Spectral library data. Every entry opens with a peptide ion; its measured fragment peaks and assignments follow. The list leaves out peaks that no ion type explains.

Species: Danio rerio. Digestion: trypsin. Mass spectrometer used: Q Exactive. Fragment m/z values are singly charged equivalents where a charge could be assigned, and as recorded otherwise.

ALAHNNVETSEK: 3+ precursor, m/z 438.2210
m_z 621.3062 | int 94 | ion b6
m_z 593.2749 | int 125 | ion y5
m_z 575.2617 | int 103 | ion y5-H2O
m_z 464.2333 | int 208 | ion y4
m_z 363.1871 | int 125 | ion y3
m_z 258.1442 | int 120 | ion y2-H2O
m_z 185.1278 | int 121 | ion b2
m_z 157.1336 | int 341 | ion a2
m_z 147.1128 | int 630 | ion y1
m_z 130.0864 | int 481 | ion y1-NH3
m_z 129.1023 | int 995 | ion y1-H2O
m_z 110.0715 | int 1000 | ion immonium H
m_z 102.0553 | int 291 | ion immonium E
ID confidence: 99%

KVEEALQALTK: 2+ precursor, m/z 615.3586
m_z 1101.6014 | int 166 | ion y10
m_z 1002.5419 | int 230 | ion y9
m_z 873.4896 | int 213 | ion y8
m_z 869.4720 | int 63 | ion b8
m_z 744.4519 | int 98 | ion y7
m_z 606.8431 | int 60 | ion precursor-NH3^2
m_z 248.1602 | int 154 | ion y2
m_z 228.1703 | int 56 | ion b2
m_z 147.1127 | int 365 | ion y1
m_z 130.0864 | int 217 | ion y1-NH3
m_z 129.1023 | int 1000 | ion y1-H2O
m_z 102.0554 | int 423 | ion immonium E
m_z 101.0714 | int 193 | ion immonium Q
ID confidence: 99%